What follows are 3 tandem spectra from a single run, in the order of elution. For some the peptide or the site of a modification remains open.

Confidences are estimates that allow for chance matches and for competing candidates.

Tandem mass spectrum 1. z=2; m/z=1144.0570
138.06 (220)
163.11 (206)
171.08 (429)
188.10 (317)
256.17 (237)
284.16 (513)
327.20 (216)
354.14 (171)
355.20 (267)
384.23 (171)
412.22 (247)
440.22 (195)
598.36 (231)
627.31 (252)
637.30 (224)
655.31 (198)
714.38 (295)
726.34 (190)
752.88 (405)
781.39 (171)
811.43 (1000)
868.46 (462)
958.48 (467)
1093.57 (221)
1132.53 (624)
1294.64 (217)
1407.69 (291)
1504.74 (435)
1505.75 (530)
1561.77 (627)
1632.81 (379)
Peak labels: 714.38 [y7]; 811.43 [y8]; 868.46 [y9]; 1093.57 [y12]; 1294.64 [y15]; 1407.69 [y16]; 1504.74 [y17]; 752.88 [y17²⁺]; 1561.77 [y18]; 781.39 [y18²⁺]; 1632.81 [y19]; 958.48 [y22²⁺]; 655.31 [b8]; 726.34 [b9]; 354.14 [b5-H2O]; 637.30 [b8-H2O]; 627.31 [a8]; 171.08 [internal P(+15.99)G]; 284.16 [internal P(+15.99)GI]; 355.20 [internal AP(+15.99)GI]; 412.22 [internal P(+15.99)GIAG]; 1505.75 [y17+i]
Putative peptide: GEGGAP(+15.99)GIAGPP(+15.99)GGSGPAGPP(+15.99)GP(+15.99)QGVK (confidence 35%) or anything else (confidence 65%)

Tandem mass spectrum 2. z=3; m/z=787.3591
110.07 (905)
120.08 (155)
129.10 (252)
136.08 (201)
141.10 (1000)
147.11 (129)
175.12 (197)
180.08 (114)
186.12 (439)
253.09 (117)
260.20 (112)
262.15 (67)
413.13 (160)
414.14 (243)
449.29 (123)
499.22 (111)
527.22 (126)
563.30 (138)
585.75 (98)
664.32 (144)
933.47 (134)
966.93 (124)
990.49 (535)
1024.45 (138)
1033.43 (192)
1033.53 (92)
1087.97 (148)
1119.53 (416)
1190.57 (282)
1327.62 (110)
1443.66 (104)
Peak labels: 175.12 [y1]; 262.15 [y2]; 563.30 [y5]; 933.47 [y8]; 990.49 [y9]; 1119.53 [y10]; 1190.57 [y11]; 1327.62 [y12]; 664.32 [y12²⁺]; 1087.97 [y19²⁺]; 186.12 [b1]; 1033.43 [b8]; 585.75 [b9²⁺]; 253.09 [internal DH]; 110.07 [immonium H]
Putative peptide: (+57.02)-KEDSC(+57.02)QLDHAEGPC(+57.02)LGMISR (confidence 35%) or anything else (confidence 65%)

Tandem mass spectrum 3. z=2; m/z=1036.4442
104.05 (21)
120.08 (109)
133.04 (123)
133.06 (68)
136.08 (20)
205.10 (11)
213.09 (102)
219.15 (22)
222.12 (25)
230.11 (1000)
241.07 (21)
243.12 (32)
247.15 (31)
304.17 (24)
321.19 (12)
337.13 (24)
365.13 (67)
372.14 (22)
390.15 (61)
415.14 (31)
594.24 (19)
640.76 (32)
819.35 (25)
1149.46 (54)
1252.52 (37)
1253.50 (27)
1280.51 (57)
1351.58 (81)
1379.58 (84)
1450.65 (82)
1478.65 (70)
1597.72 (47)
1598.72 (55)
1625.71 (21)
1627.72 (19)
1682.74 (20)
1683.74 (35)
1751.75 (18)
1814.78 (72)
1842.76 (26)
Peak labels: 133.06 [y1]; 230.11 [y2]; 390.15 [y3]; 594.24 [y5]; 415.14 [b3]; 819.35 [b7]; 1149.46 [b10]; 1280.51 [b11]; 640.76 [b11²⁺]; 1379.58 [b12]; 1478.65 [b13]; 1625.71 [b14]; 1682.74 [b15]; 1842.76 [b16]; 213.09 [y2-NH3]; 372.14 [y3-H2O]; 1252.52 [a11]; 1351.58 [a12]; 1450.65 [a13]; 1597.72 [a14]; 1814.78 [a16]; 205.10 [internal FG]; 219.15 [internal VF-CO]; 247.15 [internal VF]; 304.17 [internal VFG]; 365.13 [internal FGC(+57.02)]; 104.05 [immonium M]; 120.08 [immonium F]; 133.04 [immonium C(cam)]; 1598.72 [a14+i]; 1683.74 [b15+i]
Putative peptide: C(+39.99)RDLGSFSENMVVFGC(+57.02)PN (confidence 70%) or anything else (confidence 30%)

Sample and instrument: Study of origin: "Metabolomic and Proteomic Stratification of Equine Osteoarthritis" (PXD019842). Taxonomy: Equus caballus. Recorded for this sample: material: synovial fluid; extract: ProteoMiner depleted. Digest: trypsin. The experiment used Q Exactive as its mass spectrometer.